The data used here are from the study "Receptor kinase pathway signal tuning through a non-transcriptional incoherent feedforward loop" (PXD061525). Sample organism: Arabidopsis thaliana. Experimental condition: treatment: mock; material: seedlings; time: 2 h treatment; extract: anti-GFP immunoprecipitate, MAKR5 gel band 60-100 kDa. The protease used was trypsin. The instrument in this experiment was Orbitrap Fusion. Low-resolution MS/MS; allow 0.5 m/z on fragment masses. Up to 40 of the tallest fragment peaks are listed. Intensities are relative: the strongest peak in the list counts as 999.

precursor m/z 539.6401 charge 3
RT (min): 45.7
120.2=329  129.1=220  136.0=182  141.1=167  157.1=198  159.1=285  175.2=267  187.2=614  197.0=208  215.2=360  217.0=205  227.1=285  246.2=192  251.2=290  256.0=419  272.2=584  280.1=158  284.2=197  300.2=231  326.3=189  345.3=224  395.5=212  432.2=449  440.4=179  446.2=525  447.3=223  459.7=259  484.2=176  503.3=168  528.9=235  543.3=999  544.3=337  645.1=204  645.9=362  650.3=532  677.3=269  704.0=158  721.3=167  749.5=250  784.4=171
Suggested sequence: ITIPEVLGDAWFKK [60%]
Precursor neutral mass: 1615.898 Da
Marked peaks:
- 120.2: imm. F
- 129.1: y1-H2O
- 159.1: imm. W
- 187.2: a2
- 197.0: b2-H2O
- 215.2: b2
- 300.2: a3